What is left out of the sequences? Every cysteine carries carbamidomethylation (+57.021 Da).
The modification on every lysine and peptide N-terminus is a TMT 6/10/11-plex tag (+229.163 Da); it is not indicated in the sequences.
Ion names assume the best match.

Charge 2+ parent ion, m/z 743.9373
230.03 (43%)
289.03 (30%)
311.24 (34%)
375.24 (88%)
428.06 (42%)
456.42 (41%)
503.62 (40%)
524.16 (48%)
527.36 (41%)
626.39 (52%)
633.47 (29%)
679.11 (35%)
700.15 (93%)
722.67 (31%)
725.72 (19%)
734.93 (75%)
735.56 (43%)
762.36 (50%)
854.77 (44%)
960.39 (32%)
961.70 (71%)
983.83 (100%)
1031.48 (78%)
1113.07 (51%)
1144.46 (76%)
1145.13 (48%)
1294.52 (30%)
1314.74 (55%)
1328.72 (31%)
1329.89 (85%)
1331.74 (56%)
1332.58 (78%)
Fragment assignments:
375.24,y3+
1031.48,y9+
1144.46,y10+
734.93,p-H2O++
626.39,b4+
762.36,y6+
456.42,b2+
527.36,b3+
960.39,y8+
1294.52,b10-H2O+
633.47,y5+
725.72,b5+
Top hit: ILAVVEEESIR
Estimated confidence: 99%
Not ruled out: n/a
Formula: C63[13C]4H116N15[15N]O21
Matched intensity: 37%
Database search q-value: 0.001
From protein: Polyamine deacetylase HDAC10 (Hdac10, Q6P3E7)
Protein positions: 603-613
Organism: Mus musculus

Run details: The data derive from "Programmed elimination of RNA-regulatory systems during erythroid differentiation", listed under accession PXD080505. Organisms in this study: Homo sapiens and Mus musculus. Recorded for this sample: material: sorted blood reticulocytes; method: TMT multiplexed, SPS-MS3 with FAIMS; fraction: BPRP fraction 04. The enzyme used for digestion was trypsin. The peptide ions were fragmented by CID. MS2 resolution: low (0.5 m/z tolerance).